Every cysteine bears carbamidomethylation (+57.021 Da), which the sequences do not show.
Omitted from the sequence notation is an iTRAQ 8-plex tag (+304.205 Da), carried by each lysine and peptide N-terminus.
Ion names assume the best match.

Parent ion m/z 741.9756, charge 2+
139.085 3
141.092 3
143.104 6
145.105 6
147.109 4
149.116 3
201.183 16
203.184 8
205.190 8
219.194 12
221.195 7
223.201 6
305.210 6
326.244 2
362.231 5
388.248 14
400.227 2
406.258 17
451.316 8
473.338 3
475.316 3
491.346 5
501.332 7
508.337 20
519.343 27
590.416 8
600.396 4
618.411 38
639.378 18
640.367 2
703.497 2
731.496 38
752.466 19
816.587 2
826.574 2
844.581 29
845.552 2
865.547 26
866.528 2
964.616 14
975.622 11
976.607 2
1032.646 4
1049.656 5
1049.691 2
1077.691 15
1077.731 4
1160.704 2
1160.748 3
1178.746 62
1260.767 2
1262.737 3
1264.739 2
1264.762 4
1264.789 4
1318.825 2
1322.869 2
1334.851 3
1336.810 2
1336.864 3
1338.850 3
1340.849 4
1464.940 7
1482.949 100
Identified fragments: 451.316 (y1+) | 508.337 (y2+) | 639.378 (y3+) | 752.466 (y4+) | 865.547 (y5+) | 964.616 (y6+) | 1077.691 (y7+) | 406.258 (b1+) | 519.343 (b2+) | 618.411 (b3+) | 731.496 (b4+) | 844.581 (b5+) | 975.622 (b6+) | 1032.646 (b7+) | 501.332 (b2-H2O+) | 600.396 (b3-H2O+) | 826.574 (b5-H2O+) | 491.346 (a2+) | 590.416 (a3+) | 703.497 (a4+) | 816.587 (a5+) | 1482.949 (parent+) | 326.244 (int(LVL)) | 305.210 (intact tag)
Sequence: TLVLLMGK
Match confidence: confident, 99%
Calculated monoisotopic mass: 1481.9465 Da
Matched intensity: 64%
Bond coverage: 7 of 7
Order taken from the database: none

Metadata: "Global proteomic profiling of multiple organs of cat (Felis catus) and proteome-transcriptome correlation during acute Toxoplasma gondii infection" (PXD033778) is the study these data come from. organism=Felis catus. Experimental condition: time: 7 days post-infection. Proteins were subjected to digestion with trypsin. The mass spectrometer used for acquisition was TripleTOF 5600.